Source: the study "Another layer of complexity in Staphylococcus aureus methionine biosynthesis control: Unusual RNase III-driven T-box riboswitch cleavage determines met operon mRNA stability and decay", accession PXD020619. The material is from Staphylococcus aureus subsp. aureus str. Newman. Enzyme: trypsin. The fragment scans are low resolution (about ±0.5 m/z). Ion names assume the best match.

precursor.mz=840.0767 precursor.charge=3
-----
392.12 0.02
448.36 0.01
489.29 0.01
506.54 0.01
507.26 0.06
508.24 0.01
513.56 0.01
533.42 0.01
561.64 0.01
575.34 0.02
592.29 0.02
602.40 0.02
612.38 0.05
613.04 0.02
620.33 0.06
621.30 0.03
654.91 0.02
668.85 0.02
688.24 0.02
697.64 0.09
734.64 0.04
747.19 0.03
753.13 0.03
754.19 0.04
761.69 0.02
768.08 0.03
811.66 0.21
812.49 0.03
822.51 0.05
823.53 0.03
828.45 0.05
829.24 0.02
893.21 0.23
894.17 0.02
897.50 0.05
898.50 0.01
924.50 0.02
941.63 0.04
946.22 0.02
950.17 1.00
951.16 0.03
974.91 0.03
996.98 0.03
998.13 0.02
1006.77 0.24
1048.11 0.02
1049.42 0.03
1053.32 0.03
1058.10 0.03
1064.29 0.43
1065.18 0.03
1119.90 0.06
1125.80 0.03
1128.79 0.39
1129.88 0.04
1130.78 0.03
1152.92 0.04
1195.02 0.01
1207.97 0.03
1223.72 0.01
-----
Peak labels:
y11	1223.72
y11²⁺	612.38
y13²⁺ +GI	697.64
y14²⁺ +L	754.19
y17²⁺ +NYD	950.17
y18²⁺ +I	1006.77
y19²⁺ +D	1064.29
y20²⁺ +E	1128.79
b3 +DFE	392.12
b4 +D	507.26
b5 +I	620.33
y15²⁺ or b15²⁺	811.66
y16²⁺ or b16²⁺	893.21
b4+i	508.24
b5+i	621.30
Interpretation: DFEDINYDLGIGLGVYDIHSPR(+10)
Reliability: 0.99
PTMs: a heavy SILAC label on R22; Error: +1.2 ppm; Cleavages seen: 7 of 21; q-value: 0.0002; Protein: 5-methyltetrahydropteroyltriglutamate--homocysteine methyltransferase (metE, A6QE38); Location: 665-686; Order not fixed by the main ion series: D1-F2, N6-D8, G10-I11, G12-R22